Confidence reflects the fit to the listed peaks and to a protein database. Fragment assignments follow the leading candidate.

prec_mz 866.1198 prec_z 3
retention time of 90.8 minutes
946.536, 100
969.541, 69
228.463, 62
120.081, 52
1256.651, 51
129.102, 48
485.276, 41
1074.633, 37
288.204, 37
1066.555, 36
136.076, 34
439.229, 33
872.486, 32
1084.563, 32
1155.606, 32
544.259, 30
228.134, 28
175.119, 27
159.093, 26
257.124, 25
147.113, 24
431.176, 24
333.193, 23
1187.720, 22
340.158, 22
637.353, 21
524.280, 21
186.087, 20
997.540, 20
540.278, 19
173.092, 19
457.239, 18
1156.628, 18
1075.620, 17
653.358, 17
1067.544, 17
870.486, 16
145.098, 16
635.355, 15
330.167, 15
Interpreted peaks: 129.102 -> y1-18, 145.098 -> internal TA-28, 147.113 -> y1, 159.093 -> W immonium, 173.092 -> internal TA, 186.087 -> internal GQ, 228.134 -> internal AGV, 257.124 -> b3, 330.167 -> internal TDL, 333.193 -> y2, 340.158 -> b4-18, 439.229 -> b5-18, 457.239 -> b5, 485.276 -> y8^2, 540.278 -> b6-18, 637.353 -> internal PPTDLI, 653.358 -> b7-18, 872.486 -> y7, 969.541 -> y8, 1066.555 -> y9-18, 1067.544 -> y9-17, 1084.563 -> y9, 1155.606 -> y10, 1256.651 -> y11
Putative IDs: {"AGQTVTIWAANAGVTAS[+27.9949]PPTDLIWK": 0.40}
Observed mass: 2595.338 Da

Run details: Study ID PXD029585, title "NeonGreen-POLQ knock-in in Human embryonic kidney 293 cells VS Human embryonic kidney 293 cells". The biological source of the sample is Homo sapiens. Recorded for this sample: strain: HEK-293T; material: nuclear extract; extract: mNeonGreen-Trap immunoprecipitation. Cleavage enzyme: trypsin. Instrument used: Orbitrap Exploris 480. Fragmentation used: HCD.